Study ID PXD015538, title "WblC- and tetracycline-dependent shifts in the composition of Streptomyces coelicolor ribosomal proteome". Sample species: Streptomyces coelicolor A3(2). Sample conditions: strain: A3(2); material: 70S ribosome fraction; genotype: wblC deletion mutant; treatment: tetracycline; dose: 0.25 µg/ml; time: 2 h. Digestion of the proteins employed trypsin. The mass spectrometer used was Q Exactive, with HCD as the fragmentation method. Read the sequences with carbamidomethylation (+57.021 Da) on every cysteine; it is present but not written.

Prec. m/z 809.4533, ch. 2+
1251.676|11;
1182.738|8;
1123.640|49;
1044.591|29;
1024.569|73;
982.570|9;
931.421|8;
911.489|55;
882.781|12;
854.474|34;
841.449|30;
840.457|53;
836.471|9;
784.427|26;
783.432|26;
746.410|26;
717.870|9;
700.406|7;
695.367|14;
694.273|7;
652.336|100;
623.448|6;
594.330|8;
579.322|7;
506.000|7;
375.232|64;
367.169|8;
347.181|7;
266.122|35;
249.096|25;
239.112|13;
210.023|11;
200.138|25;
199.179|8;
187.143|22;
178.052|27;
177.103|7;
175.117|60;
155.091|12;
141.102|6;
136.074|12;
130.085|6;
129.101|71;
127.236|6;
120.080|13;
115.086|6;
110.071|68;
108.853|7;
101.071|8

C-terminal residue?
R = arginine.

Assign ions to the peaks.
175.117: y(1) +R | 375.232: y(3) +LS | 783.432: y(7) | 840.457: y(8) +G | 911.489: y(9) +A | 1024.569: y(10) +L | 1123.640: y(11) +V | 594.330: b(5) | 367.169: internal-THQ | 101.071: immonium Q | 110.071: immonium H

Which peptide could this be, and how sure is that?
KTHQVLAGPPVDLSR (99%)

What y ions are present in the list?
y1, y3, y7, y8, y9, y10 and y11.

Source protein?
Acyltransferase (SCO5558, Q9ZBS1), residues 176 to 190.

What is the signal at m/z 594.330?
m/z 594.330 is due to b(5), that is, the first 5 residues (KTHQV), charge 1+.